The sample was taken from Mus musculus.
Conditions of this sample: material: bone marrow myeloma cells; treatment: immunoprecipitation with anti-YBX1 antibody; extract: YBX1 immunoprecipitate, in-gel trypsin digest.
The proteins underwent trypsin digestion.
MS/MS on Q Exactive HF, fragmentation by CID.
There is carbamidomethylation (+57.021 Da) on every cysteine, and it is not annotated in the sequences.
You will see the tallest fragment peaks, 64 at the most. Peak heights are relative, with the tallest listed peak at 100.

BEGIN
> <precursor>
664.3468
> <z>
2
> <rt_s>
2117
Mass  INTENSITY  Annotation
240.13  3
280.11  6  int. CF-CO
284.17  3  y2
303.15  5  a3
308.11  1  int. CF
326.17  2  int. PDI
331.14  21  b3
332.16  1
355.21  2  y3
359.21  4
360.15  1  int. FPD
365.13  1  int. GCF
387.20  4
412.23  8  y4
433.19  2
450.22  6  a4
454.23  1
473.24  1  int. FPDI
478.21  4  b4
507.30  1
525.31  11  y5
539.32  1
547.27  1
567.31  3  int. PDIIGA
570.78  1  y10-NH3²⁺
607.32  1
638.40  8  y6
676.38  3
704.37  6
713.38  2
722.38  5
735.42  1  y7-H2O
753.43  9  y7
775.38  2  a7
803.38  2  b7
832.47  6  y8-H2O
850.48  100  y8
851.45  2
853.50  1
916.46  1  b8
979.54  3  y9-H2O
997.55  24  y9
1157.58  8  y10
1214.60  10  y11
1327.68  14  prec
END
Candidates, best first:
1. LGCFPDIIGAHK | high, 99%
Elemental formula: C60H94N16O16S | Calculated mass: 1326.6754 Da | Cleavages seen: 10 of 11 | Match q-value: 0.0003 | Protein: Sorting nexin-9 (Snx9, Q91VH2) | Residues: 500-511 | Taxon: Mus musculus | Measured neutral mass: 1326.679 Da | Residues the ladder does not order: H11-K12